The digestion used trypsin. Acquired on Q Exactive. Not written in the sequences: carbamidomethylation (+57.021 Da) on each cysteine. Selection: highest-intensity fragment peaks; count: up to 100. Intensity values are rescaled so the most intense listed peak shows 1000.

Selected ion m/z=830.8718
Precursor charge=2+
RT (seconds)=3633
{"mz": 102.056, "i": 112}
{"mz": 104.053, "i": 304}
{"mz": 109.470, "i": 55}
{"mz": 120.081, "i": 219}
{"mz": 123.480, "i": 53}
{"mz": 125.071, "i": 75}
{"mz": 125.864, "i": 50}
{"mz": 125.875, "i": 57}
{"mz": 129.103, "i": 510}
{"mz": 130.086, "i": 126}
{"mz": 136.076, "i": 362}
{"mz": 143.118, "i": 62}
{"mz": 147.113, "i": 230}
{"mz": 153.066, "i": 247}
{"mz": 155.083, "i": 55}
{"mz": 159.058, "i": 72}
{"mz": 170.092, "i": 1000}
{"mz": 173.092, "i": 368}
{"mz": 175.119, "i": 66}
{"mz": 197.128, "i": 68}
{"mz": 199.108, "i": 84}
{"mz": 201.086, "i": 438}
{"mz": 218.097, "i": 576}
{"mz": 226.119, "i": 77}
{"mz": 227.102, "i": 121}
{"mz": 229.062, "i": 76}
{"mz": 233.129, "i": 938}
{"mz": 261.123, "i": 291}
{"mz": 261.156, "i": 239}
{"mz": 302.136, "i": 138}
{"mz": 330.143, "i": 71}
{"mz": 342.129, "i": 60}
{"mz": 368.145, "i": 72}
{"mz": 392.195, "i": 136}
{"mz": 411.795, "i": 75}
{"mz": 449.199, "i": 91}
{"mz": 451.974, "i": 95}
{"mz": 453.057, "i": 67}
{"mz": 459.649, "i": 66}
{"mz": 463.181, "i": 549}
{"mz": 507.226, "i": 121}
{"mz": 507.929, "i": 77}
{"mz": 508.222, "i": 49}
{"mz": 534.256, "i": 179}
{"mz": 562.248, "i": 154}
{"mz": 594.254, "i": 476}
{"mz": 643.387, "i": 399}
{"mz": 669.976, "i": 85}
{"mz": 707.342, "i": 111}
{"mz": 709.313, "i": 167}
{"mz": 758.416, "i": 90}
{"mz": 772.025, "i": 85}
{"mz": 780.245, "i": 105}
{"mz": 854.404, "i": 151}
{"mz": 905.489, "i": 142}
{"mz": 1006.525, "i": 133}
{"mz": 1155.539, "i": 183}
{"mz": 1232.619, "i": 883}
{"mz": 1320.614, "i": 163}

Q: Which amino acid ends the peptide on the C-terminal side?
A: The residue is lysine (K).

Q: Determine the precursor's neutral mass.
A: Applying (m/z − 1.00728) × 2 yields 1659.729 Da.

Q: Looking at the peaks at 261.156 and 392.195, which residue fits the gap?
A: Peak-to-peak difference 131.039; matches methionine (M), residue mass 131.040.

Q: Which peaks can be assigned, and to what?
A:
m/z 218.10: a2
m/z 463.18: PYSD internal
m/z 129.10: y1-H2O
m/z 594.25: y5
m/z 136.08: Y immonium
m/z 104.05: M immonium
m/z 261.16: y2
m/z 147.11: y1
m/z 120.08: F immonium
m/z 1155.54: y10
m/z 562.25: PYSDV internal
m/z 854.40: y7
m/z 302.14: SDV internal
m/z 392.20: y3
m/z 130.09: y1-NH3
m/z 507.23: y4
m/z 707.34: y6
m/z 229.06: b2-NH3

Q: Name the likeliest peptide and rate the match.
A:
1. NMPYSDVFISDMNK (confidence 0.99)

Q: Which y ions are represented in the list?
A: y1, y2, y3, y4, y5, y6, y7 and y10.

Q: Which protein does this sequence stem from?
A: ABC transporter, solute-binding protein (FUT82_04000, A0A0B7GWG8, Treponema phagedenis), residues 368 to 381.

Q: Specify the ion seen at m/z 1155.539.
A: m/z 1155.539 corresponds to y10, i.e. the last 10 residues (SDVFISDMNK), charge 1+.